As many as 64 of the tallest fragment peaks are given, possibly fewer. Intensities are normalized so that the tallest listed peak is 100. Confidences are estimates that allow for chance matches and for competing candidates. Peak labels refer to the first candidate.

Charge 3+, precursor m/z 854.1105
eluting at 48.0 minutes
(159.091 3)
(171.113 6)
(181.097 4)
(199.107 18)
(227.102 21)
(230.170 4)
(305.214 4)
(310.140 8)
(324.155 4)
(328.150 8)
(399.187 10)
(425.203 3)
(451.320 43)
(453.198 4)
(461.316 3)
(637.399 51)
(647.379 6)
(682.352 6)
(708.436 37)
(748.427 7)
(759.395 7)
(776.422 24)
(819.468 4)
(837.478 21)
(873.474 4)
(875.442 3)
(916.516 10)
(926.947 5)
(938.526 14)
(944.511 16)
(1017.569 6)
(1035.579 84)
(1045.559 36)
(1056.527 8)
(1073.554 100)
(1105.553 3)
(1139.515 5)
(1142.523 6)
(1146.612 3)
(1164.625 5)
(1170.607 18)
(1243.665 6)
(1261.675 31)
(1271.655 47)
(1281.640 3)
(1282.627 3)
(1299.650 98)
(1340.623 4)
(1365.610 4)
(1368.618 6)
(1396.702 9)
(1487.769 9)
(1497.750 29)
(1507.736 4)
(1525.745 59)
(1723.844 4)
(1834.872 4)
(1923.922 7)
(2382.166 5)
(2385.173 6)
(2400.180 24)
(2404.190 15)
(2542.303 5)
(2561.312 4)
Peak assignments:
m/z 451.320: y1 +K[TMTpro]
m/z 637.399: y2 +W
m/z 708.436: y3 +A
m/z 837.478: y4 +E
m/z 938.526: y5 +T
m/z 1035.579: y6 +P
m/z 1164.625: y7 +E
m/z 1261.675: y8 +P
m/z 1487.769: y10 +PE
m/z 461.316: b1 +[TMTpro]-R
m/z 647.379: b3 +GE
m/z 776.422: b4 +E
m/z 873.474: b5 +P
m/z 944.511: b6 +A
m/z 1073.554: b7 +E
m/z 1170.607: b8 +P
m/z 1299.650: b9 +E
m/z 1396.702: b10 +P
m/z 1525.745: b11 +E
m/z 1723.844: b13 +PT
m/z 926.947: b14^2 +E
m/z 1923.922: b15 +A
m/z 819.468: y4-H2O
m/z 1017.569: y6-H2O
m/z 1146.612: y7-H2O
m/z 1243.665: y8-H2O
m/z 759.395: b4-NH3
m/z 1056.527: b7-NH3
m/z 1281.640: b9-H2O
m/z 1282.627: b9-NH3
m/z 1507.736: b11-H2O
m/z 1834.872: b14-H2O
m/z 748.427: a4
m/z 916.516: a6
m/z 1045.559: a7
m/z 1271.655: a9
m/z 1497.750: a11
m/z 171.113: PT-CO internal
m/z 181.097: PT-H2O internal
m/z 199.107: PT internal
m/z 227.102: EP internal
m/z 310.140: EPT-H2O internal
m/z 324.155: PEP internal
m/z 328.150: EPT internal
m/z 399.187: PTEA internal
m/z 425.203: PEPT internal
m/z 453.198: EPEP internal
m/z 159.091: immonium W
m/z 305.214: tag ion
What it could be:
#1 [TMTpro]-RGEEPAEPEPEPTEAWK[TMTpro] - firm
Mods: a TMTpro tag on the N-terminus and a TMTpro tag on K17 | Elemental formula: C101[13C]14H176N24[15N]4O37 | Calculated monoisotopic mass: 2559.3102 Da | Precursor mass error: -0.2 ppm | Intensity explained: 90% | Bonds covered: 15 of 16 | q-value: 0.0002 | From protein: Protein 4.1 (Epb41, A6ISR5) | Position in protein: 610-626

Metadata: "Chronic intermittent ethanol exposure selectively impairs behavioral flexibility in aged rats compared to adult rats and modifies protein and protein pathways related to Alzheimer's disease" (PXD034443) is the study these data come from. The sample derives from Rattus norvegicus. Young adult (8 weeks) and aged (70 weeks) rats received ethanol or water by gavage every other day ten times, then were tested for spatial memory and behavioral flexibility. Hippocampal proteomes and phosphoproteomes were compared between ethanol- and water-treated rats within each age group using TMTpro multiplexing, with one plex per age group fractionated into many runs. Conditions of this sample: material: hippocampus; time: aged (70 weeks old at start); tmt mix: ethanol gavage and water gavage rats; fraction: 10. Enzyme used for proteolysis: trypsin. Which instrument? Q Exactive HF.